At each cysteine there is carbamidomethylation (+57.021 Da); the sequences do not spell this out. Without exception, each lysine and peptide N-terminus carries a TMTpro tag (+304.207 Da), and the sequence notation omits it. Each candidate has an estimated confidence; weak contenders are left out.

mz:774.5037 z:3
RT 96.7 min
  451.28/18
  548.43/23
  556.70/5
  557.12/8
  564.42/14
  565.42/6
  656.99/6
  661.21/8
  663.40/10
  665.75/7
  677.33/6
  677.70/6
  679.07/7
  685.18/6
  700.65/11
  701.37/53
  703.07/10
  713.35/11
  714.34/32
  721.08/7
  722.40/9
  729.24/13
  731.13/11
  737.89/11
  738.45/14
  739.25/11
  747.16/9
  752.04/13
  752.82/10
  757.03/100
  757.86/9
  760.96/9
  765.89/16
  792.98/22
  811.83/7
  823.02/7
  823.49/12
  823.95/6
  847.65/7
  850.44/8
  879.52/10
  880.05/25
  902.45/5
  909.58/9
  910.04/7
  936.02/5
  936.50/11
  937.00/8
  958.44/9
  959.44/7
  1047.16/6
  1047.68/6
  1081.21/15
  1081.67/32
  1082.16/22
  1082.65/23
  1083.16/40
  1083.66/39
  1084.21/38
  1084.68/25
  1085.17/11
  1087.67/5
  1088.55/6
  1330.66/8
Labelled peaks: 451.28 -> y1; 564.42 -> y2; 677.33 -> y3; 847.65 -> y5; 747.16 -> y12(2+); 737.89 -> b12(2+); 823.49 -> b14(2+); 880.05 -> b15(2+); 936.50 -> b16(2+); 909.58 -> b6-NH3 or y15(2+); 565.42 -> y2 13C
Match: SLPARPPAPVLAGLLLK
Match confidence: 0.90
PTMs: only the fixed ones; Precursor error: +1.6 ppm; Matched intensity: 14%; Neutral mass: 2320.489 Da

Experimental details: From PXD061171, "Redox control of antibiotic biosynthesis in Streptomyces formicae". Organism(s): Streptomyces formicae. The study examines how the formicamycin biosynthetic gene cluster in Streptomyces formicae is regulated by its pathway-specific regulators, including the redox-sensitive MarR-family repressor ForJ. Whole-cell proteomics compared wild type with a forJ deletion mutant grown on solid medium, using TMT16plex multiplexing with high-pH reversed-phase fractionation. The peptides result from digestion with trypsin. The measurements used Orbitrap Eclipse as the mass spectrometer and CID for fragmentation. Expect fragment mass errors of up to 0.5 m/z.